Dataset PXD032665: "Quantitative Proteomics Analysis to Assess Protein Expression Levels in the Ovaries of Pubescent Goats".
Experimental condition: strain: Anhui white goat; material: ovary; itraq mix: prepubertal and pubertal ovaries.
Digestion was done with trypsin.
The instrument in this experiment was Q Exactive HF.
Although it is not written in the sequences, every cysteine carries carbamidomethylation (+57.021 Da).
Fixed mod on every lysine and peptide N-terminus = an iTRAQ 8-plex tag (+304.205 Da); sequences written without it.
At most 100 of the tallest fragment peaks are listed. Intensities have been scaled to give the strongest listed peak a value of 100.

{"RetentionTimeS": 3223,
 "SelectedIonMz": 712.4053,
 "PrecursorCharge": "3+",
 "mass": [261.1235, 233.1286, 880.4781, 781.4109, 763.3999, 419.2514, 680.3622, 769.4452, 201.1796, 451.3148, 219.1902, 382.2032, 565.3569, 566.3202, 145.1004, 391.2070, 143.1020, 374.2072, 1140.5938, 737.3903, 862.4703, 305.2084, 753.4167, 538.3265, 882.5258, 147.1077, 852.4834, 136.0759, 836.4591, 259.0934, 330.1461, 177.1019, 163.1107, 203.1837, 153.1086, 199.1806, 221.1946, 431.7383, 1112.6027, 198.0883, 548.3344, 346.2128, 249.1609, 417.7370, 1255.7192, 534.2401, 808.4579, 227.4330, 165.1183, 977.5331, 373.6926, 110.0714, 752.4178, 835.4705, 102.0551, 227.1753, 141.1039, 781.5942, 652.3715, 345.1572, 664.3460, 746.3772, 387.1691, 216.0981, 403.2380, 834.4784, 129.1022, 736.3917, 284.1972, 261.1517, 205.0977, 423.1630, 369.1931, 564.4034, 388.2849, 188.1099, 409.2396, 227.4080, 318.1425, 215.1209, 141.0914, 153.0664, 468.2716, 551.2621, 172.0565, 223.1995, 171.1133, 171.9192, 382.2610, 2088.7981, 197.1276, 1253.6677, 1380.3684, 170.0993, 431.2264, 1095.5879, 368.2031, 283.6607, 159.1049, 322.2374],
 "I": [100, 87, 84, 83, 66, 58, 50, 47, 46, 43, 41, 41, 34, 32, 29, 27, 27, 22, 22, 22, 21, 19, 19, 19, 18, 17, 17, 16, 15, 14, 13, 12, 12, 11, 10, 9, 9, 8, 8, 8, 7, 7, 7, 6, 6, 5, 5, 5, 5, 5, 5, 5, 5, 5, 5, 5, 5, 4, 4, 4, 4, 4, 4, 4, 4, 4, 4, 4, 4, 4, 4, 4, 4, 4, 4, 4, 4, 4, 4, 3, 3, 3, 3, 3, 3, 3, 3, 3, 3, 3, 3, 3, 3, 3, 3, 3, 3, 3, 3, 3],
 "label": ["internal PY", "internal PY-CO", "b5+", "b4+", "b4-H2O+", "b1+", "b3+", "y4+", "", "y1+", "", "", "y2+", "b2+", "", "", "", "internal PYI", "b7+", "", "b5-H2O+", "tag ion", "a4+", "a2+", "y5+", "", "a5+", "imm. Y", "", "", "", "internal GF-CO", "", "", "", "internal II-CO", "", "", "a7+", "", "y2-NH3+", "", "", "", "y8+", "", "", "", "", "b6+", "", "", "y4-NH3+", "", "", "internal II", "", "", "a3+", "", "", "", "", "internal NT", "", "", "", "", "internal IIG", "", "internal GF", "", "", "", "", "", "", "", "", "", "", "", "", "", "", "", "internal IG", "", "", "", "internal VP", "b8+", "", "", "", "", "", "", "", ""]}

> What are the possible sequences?
NFNTVPYIIGFNK - 99%